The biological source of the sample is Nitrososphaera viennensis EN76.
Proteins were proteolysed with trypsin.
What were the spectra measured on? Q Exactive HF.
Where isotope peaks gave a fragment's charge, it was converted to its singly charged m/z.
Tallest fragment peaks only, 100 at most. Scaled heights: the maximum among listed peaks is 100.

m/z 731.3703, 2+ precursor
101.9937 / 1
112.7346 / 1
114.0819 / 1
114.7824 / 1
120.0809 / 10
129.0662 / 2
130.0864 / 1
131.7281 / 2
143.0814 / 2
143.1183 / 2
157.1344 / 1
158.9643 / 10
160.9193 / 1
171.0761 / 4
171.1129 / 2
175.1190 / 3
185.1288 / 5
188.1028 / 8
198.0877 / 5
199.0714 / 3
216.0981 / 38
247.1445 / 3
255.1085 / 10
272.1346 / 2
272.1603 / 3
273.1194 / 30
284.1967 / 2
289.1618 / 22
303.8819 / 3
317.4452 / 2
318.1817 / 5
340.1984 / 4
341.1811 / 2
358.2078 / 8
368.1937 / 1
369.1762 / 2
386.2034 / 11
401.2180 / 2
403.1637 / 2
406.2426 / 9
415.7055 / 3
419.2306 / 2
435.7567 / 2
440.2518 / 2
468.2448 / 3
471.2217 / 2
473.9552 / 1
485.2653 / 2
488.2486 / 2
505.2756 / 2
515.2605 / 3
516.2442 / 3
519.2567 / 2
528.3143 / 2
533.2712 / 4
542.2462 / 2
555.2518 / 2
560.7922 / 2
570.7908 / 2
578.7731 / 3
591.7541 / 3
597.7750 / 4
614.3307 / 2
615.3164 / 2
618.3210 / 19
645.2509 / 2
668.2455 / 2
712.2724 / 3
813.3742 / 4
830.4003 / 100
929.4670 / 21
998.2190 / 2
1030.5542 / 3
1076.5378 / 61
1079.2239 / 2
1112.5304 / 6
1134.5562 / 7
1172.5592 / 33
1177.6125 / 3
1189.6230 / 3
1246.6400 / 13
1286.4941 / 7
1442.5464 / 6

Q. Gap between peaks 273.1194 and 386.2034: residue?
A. The distance between the peaks is 113.0840, which fits the residue mass of leucine or isoleucine (L/I), 113.0841.

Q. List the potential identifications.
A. NTGIFVPDITDNR 99%

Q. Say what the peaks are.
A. 175.12 y1; 289.16 y2; 618.32 y5; 830.40 y7; 415.71 y7(2+); 929.47 y8; 1076.54 y9; 1189.62 y10; 1246.64 y11; 216.10 b2; 273.12 b3; 386.20 b4; 533.27 b5; 272.13 y2-17; 813.37 y7-17; 198.09 b2-18; 199.07 b2-17; 255.11 b3-18; 368.19 b4-18; 369.18 b4-17; 515.26 b5-18; 516.24 b5-17; 614.33 b6-18; 615.32 b6-17; 188.10 a2; 358.21 a4; 505.28 a5; 143.12 internal-GI-28; 171.11 internal-GI; 247.14 internal-FV; 272.16 internal-TGI; 318.18 internal-GIF; 419.23 internal-TGIF; 542.25 internal-PDITD; 120.08 immonium F